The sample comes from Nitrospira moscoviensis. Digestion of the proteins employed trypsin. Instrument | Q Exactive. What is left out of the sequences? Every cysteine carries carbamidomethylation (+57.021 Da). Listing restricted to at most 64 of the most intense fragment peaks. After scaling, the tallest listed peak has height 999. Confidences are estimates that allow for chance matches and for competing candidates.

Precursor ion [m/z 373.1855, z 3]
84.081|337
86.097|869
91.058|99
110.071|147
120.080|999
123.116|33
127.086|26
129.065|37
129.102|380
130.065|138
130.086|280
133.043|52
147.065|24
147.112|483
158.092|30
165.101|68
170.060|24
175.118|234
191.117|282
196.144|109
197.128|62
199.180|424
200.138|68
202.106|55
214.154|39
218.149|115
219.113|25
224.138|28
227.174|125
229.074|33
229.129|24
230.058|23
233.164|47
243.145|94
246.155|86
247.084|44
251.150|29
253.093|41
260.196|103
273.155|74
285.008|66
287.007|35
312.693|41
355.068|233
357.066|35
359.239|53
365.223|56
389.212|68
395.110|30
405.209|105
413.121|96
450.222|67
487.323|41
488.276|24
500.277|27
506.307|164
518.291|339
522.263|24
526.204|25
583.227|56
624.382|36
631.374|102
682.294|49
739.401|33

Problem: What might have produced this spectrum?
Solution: AFCDHIGVAK
ID confidence: confident

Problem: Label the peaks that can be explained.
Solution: 84.081 imm. K-NH3; 86.097 imm. L/I; 110.071 imm. H; 120.080 imm. F; 129.102 y1-H2O; 130.086 y1-NH3; 133.043 imm. C(cam); 147.112 y1; 191.117 a2; 200.138 y2-H2O; 218.149 y2; 219.113 b2; 251.150 internal HI; 253.093 internal DH; 312.693 y6 2+; 413.121 internal CDH; 450.222 y8 2+; 487.323 y5; 526.204 internal CDHI; 624.382 y6; 739.401 y7

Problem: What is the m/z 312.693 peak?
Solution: The identity of the m/z 312.693 peak is y6 2+: the last 6 residues (HIGVAK), charge 2+.